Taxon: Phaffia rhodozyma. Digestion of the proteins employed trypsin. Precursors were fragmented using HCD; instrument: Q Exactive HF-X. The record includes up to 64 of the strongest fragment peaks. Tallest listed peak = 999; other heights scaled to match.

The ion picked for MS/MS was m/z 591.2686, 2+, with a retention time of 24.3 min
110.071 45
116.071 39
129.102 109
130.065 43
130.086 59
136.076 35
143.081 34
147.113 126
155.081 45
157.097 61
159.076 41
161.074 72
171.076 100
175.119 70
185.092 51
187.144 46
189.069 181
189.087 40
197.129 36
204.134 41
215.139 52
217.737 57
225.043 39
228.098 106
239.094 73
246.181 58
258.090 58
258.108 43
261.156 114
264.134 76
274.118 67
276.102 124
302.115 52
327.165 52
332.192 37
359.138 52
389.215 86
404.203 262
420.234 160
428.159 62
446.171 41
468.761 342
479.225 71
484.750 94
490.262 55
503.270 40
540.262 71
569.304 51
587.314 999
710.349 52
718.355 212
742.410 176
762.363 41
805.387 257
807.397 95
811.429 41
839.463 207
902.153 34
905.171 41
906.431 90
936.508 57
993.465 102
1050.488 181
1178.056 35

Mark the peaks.
- 147.113: y(1)
- 204.134: y(2)
- 261.156: y(3)
- 332.192: y(4)
- 389.215: y(5)
- 490.262: y(6)
- 587.314: y(7)
- 718.355: y(8)
- 805.387: y(9)
- 906.431: y(10)
- 993.465: y(11)
- 1050.488: y(12)
- 189.069: b(2)
- 276.102: b(3)
- 129.102: y(1)-H2O
- 130.086: y(1)-NH3
- 569.304: y(7)-H2O
- 258.090: b(3)-H2O
- 359.138: b(4)-H2O
- 446.171: b(5)-H2O
- 161.074: a(2)
- 159.076: internal TG
- 171.076: internal ST-H2O
- 189.087: internal ST
- 327.165: internal PTGA

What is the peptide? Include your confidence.
MGSTSMPTGAGGK (99%)

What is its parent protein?
GTP-binding protein ypt1 (A0A0F7SVC8), residues 174 to 186.